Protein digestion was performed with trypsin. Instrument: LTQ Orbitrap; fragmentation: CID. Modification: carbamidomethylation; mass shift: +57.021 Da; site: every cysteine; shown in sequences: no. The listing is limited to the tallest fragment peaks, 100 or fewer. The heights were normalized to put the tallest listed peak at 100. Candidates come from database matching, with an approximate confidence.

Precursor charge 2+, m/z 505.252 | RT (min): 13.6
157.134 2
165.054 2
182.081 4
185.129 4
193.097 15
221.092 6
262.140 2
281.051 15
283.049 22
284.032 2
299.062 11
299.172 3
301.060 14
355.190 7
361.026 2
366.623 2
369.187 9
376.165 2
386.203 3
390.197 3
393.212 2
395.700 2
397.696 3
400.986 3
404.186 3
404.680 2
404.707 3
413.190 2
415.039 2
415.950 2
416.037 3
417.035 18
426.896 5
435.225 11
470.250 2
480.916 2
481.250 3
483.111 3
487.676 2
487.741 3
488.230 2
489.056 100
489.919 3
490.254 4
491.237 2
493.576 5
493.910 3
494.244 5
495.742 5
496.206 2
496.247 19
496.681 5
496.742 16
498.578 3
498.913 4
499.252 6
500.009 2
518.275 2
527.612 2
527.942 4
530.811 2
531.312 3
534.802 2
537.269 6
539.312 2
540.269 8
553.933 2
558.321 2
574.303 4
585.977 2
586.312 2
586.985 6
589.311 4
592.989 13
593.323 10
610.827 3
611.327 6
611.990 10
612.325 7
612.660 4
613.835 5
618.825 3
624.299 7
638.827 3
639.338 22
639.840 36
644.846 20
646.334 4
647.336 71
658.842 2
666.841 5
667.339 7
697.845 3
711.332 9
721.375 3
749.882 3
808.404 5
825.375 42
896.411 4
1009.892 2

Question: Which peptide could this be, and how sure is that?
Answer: LANSSFQDK - almost certain

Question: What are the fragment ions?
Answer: a2 = 157.13; b2 = 185.13; y2 = 262.14; b3 = 299.17; b4 = 386.20; y3 = 390.20; y7-H2O(2+) = 404.19; y7-NH3(2+) = 404.68; y7(2+) = 413.19; precursor-H2O(2+) = 496.25; precursor-NH3(2+) = 496.74; y4 = 537.27; y5 = 624.30; y6 = 711.33; y7 = 825.38; y8 = 896.41

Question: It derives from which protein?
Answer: Coenzyme A biosynthesis bifunctional protein CoaBC (coaBC, A0AA40JKS6), residues 182 to 190.